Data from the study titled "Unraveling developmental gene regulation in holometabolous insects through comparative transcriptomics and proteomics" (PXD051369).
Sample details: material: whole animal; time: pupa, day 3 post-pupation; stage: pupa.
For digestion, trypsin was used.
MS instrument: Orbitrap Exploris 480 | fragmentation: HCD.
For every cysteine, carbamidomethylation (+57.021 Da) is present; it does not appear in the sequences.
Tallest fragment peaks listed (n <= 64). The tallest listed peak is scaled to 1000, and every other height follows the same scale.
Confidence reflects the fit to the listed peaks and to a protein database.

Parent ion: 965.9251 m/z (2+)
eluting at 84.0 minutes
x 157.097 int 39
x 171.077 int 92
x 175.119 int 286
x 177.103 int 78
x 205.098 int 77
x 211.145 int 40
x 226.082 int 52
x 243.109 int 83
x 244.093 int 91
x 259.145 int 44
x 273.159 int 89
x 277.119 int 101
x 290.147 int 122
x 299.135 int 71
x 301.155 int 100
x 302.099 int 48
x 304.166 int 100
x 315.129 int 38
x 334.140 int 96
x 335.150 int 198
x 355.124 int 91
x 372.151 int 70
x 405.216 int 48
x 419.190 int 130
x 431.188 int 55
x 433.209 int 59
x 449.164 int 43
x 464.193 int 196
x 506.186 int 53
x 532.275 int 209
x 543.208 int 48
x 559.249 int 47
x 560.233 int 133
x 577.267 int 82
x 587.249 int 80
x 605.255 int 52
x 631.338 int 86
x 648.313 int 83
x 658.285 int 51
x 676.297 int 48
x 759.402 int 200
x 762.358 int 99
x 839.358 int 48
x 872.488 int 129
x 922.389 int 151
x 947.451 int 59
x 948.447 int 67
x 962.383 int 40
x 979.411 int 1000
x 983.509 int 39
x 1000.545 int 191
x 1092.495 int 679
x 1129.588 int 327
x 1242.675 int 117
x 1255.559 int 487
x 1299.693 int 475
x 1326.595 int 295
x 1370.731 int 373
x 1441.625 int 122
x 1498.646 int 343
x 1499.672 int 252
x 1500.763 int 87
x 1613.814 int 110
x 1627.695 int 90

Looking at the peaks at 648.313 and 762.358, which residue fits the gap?
The distance between the peaks is 114.045, which fits the residue mass of asparagine (N), 114.043.

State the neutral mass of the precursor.
The m/z less the proton mass (1.00728), all multiplied by 2, is 1929.836 Da.

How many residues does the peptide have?
Length: 17 residues.

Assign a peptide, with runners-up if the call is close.
VGFEGDAYLGCNAIECR
ID confidence: confident

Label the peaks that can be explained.
157.10: b2, 175.12: y1, 177.10: GF-CO internal, 205.10: GF internal, 244.09: GDA internal, 277.12: FE internal, 302.10: EGD internal, 304.17: b3, 334.14: GFE internal, 335.15: y2, 405.22: a4, 433.21: b4, 449.16: FEGD internal, 464.19: y3, 577.27: a6, 587.25: b6-H2O, 605.26: b6, 648.31: y5, 658.29: b7-H2O, 676.30: b7, 762.36: y6, 839.36: b8, 922.39: y7, 962.38: y8-NH3, 979.41: y8, 1092.50: y9, 1255.56: y10, 1326.60: y11, 1441.63: y12, 1498.65: y13, 1627.70: y14

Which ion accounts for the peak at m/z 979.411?
The peak at m/z 979.411 is y8: the last 8 residues (GCNAIECR), charge 1+.